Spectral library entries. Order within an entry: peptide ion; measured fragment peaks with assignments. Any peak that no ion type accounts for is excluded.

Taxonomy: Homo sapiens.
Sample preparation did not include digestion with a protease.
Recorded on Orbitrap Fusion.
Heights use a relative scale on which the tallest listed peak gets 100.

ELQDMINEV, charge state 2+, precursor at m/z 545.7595
1) mz: 84.044, int: 24 [E-H2O immonium]
2) mz: 86.097, int: 100 [L/I immonium]
3) mz: 87.056, int: 7 [N immonium]
4) mz: 101.071, int: 15 [Q immonium]
5) mz: 102.055, int: 24 [a1]
6) mz: 104.053, int: 5 [M immonium]
7) mz: 118.087, int: 34 [y1]
8) mz: 200.140, int: 5 [internal IN-CO]
9) mz: 215.141, int: 20 [a2]
10) mz: 216.099, int: 6 [internal QD-CO]
11) mz: 219.081, int: 2 [internal DM-CO]
12) mz: 225.125, int: 11 [b2-H2O]
13) mz: 228.136, int: 6 [internal IN]
14) mz: 229.120, int: 27 [y2-H2O]
15) mz: 242.152, int: 6 [internal LQ]
16) mz: 243.136, int: 8 [b2]
17) mz: 244.095, int: 45 [internal QD]
18) mz: 247.076, int: 6 [internal DM]
19) mz: 247.130, int: 8 [y2]
20) mz: 343.164, int: 3 [y3-H2O]
21) mz: 344.147, int: 6 [y3-NH3]
22) mz: 353.185, int: 25 [b3-H2O]
23) mz: 357.180, int: 10 [internal LQD]
24) mz: 361.175, int: 32 [y3]
25) mz: 371.195, int: 8 [b3]
26) mz: 375.136, int: 7 [internal QDM]
27) mz: 457.232, int: 11 [y4-NH3]
28) mz: 468.213, int: 32 [b4-H2O]
29) mz: 474.207, int: 3 [internal DMIN]
30) mz: 474.260, int: 11 [y4]
31) mz: 486.224, int: 8 [b4]
32) mz: 599.255, int: 15 [b5-H2O]
33) mz: 617.266, int: 42 [b5]
34) mz: 702.352, int: 4 [a6]
35) mz: 703.302, int: 4 [y6-NH3]
36) mz: 712.340, int: 8 [b6-H2O]
37) mz: 713.320, int: 5 [b6-NH3]
38) mz: 720.329, int: 7 [y6]
39) mz: 730.350, int: 54 [b6]
40) mz: 844.394, int: 33 [b7]
41) mz: 955.425, int: 12 [b8-H2O]
42) mz: 956.414, int: 6 [b8-NH3]
43) mz: 973.437, int: 94 [b8]
Confidence: confident

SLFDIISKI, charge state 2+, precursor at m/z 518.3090
1) mz: 84.081, int: 3 [K-NH3 immonium]
2) mz: 86.097, int: 51 [L/I immonium]
3) mz: 120.081, int: 23 [F immonium]
4) mz: 132.102, int: 15 [y1]
5) mz: 173.129, int: 78 [a2]
6) mz: 198.124, int: 2 [internal SK-H2O]
7) mz: 199.181, int: 2 [internal II-CO]
8) mz: 201.123, int: 35 [b2]
9) mz: 216.135, int: 18 [internal SK]
10) mz: 227.175, int: 1 [internal II]
11) mz: 229.118, int: 4 [internal DI]
12) mz: 235.108, int: 3 [internal FD-CO]
13) mz: 260.197, int: 7 [y2]
14) mz: 263.103, int: 9 [internal FD]
15) mz: 329.219, int: 4 [y3-H2O]
16) mz: 342.203, int: 2 [internal DII]
17) mz: 347.229, int: 16 [y3]
18) mz: 348.192, int: 4 [b3]
19) mz: 376.187, int: 9 [internal LFD]
20) mz: 445.211, int: 1 [b4-H2O]
21) mz: 460.313, int: 13 [y4]
22) mz: 463.219, int: 7 [b4]
23) mz: 489.269, int: 2 [internal LFDI]
24) mz: 548.310, int: 2 [a5]
25) mz: 558.294, int: 2 [b5-H2O]
26) mz: 573.398, int: 13 [y5]
27) mz: 576.304, int: 12 [b5]
28) mz: 671.379, int: 2 [b6-H2O]
29) mz: 688.424, int: 16 [y6]
30) mz: 689.383, int: 5 [b6]
31) mz: 776.417, int: 4 [b7]
32) mz: 817.481, int: 3 [y7-H2O]
33) mz: 835.492, int: 100 [y7]
34) mz: 904.513, int: 46 [b8]
35) mz: 1035.609, int: 68 [precursor]
Confidence: confident

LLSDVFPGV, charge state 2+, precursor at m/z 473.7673
1) mz: 86.096, int: 59 [L/I immonium]
2) mz: 118.086, int: 9 [y1]
3) mz: 120.081, int: 16 [F immonium]
4) mz: 155.081, int: 15 [internal PG]
5) mz: 175.107, int: 9 [y2]
6) mz: 199.180, int: 25 [a2]
7) mz: 227.176, int: 17 [b2]
8) mz: 272.160, int: 100 [y3]
9) mz: 302.135, int: 12 [internal SDV]
10) mz: 316.150, int: 6 [internal LSD]
11) mz: 415.221, int: 14 [internal LSDV]
12) mz: 419.229, int: 23 [y4]
13) mz: 429.233, int: 11 [b4]
14) mz: 528.302, int: 17 [b5]
15) mz: 675.371, int: 37 [b6]
16) mz: 720.350, int: 13 [y7]
17) mz: 829.455, int: 12 [b8]
Confidence: confident